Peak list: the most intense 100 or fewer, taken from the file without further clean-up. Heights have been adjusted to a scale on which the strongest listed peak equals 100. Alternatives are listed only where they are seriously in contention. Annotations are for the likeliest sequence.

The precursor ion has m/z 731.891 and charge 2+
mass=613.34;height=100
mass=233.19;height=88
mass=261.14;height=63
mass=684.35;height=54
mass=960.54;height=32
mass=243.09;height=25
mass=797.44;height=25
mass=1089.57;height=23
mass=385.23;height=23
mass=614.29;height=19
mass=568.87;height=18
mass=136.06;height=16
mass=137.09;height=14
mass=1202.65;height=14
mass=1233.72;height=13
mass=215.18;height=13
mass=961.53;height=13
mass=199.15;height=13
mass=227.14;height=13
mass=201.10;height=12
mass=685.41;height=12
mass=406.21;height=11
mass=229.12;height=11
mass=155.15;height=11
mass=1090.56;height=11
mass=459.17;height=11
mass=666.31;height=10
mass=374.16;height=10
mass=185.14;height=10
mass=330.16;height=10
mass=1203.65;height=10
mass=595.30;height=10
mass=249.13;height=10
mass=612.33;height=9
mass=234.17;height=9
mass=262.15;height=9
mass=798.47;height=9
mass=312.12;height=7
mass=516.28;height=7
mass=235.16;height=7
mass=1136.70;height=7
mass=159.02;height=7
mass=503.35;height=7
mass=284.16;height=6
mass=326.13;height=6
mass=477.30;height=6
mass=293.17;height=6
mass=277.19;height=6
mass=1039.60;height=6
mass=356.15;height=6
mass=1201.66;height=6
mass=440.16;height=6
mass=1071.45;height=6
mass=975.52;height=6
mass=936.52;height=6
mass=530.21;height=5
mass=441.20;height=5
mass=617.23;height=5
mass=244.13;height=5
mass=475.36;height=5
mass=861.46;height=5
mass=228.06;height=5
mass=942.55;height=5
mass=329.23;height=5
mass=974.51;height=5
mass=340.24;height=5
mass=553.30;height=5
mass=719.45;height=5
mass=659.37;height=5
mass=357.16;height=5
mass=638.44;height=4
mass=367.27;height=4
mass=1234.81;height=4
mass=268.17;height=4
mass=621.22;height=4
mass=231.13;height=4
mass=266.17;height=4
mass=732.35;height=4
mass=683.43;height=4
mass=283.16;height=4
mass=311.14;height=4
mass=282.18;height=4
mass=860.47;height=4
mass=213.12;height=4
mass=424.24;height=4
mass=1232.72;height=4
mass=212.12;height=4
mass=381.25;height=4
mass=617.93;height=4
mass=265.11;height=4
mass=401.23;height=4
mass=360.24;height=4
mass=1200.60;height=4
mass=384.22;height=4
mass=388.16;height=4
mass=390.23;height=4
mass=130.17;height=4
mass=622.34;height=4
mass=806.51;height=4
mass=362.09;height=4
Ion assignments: 155.15 (y1+), 284.16 (y2+), 385.23 (y3+), 516.28 (y4+), 613.34 (y5+), 684.35 (y6+), 797.44 (y7+), 960.54 (y8+), 1089.57 (y9+), 1202.65 (y10+), 261.14 (b2+), 374.16 (b3+), 503.35 (b4+), 266.17 (y2-H2O+), 367.27 (y3-H2O+), 595.30 (y5-H2O+), 942.55 (y8-H2O+), 1071.45 (y9-H2O+), 243.09 (b2-H2O+), 233.19 (a2+), 475.36 (a4+), 638.44 (a5+), 666.31 (b5+ or y6-H2O+), 136.06 (immonium Y), 614.29 (y5+ 13C), 685.41 (y6+ 13C), 798.47 (y7+ 13C), 961.53 (y8+ 13C), 1090.56 (y9+ 13C), 1203.65 (y10+ 13C)
Sequence: FLLEYIAPMTEK(+8.01), firm, 99%
Theoretical neutral mass: 1461.7669 Da
Bonds covered: 10 of 11
Order not fixed by the main ion series: F1-L2

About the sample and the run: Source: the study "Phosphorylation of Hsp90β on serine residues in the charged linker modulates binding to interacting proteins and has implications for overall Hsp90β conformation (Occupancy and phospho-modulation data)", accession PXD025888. The sample analysed here came from Homo sapiens. The peptides were measured on Orbitrap Fusion. Fragments were measured at unit resolution, so match them within 0.5 m/z.